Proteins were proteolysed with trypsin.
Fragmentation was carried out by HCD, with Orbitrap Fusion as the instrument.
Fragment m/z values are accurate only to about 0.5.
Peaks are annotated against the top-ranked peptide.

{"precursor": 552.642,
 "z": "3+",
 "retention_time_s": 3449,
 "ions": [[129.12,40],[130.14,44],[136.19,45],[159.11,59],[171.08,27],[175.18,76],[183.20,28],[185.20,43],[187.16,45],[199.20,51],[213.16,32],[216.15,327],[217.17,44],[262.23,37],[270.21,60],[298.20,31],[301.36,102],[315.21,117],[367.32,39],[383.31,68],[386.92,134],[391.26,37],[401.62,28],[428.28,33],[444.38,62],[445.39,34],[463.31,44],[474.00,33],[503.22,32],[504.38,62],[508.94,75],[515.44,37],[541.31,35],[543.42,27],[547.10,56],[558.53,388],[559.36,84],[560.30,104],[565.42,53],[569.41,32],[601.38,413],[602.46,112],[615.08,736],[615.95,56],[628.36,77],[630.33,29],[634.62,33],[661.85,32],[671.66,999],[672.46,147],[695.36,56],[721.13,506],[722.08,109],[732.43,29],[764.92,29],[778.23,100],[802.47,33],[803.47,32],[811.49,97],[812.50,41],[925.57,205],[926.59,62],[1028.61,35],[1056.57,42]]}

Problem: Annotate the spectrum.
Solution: {"y1 +R": 175.18, "y4 +AIR": 515.44, "y6 2+ +EQ": 386.92, "y8 2+ +ED": 508.94, "y9 2+ +V": 558.53, "y10 2+ +I": 615.08, "y11 2+ +L": 671.66, "y12 2+ +V": 721.13, "y13 2+ +N": 778.23, "b2 +TN": 216.15, "b3 +V": 315.21, "b4 +L": 428.28, "b5 +I": 541.31, "b2-NH3": 199.20, "b3-NH3": 298.20}

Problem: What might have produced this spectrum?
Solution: TNVLIVEDEQAIRR
Chance of being right: 99%
Alternative assignments: none

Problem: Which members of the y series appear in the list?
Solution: y1, y4, y6, y8, y9, y10, y11, y12 and y13.

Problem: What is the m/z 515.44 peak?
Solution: At m/z 515.44: y4, corresponding to the last 4 residues (AIRR), charge 1+.